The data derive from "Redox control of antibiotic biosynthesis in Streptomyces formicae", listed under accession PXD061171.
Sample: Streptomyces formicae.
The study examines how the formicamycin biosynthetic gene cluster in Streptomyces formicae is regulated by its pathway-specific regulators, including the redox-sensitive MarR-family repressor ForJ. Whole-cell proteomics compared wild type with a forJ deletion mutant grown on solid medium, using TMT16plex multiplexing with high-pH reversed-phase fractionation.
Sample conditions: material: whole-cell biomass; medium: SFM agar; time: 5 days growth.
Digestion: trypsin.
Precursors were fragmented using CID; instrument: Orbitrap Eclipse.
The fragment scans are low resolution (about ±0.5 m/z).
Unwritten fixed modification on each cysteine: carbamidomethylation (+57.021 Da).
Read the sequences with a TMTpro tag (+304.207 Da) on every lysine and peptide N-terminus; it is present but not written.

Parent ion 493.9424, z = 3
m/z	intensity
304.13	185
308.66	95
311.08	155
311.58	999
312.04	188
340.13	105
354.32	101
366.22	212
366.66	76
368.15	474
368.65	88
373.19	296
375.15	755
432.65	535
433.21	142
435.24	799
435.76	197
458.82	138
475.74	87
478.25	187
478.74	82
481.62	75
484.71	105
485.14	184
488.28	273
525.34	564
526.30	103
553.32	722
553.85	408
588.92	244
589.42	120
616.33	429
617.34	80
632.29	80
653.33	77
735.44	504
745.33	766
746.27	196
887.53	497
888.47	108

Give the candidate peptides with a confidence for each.
GYPIEQLAER
Confidence: 99%

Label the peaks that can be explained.
304.13 → y(2)
308.66 → y(5)++
373.19 → y(6)++
375.15 → y(3)
432.65 → b(5)++
478.25 → y(8)++
488.28 → y(4)
525.34 → b(2)
526.30 → b(2) 13C
553.32 → b(7)++
588.92 → b(8)++
616.33 → y(5)
617.34 → y(5) 13C
653.33 → b(9)++
735.44 → b(4)
745.33 → y(6)
746.27 → y(6) 13C

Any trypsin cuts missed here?
There are none.

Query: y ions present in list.
y2, y3, y4, y5, y6 and y8.

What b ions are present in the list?
b2, b4, b5, b7, b8 and b9.

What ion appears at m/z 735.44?
The m/z 735.44 peak is b(4), meaning the first 4 residues (GYPI), charge 1+.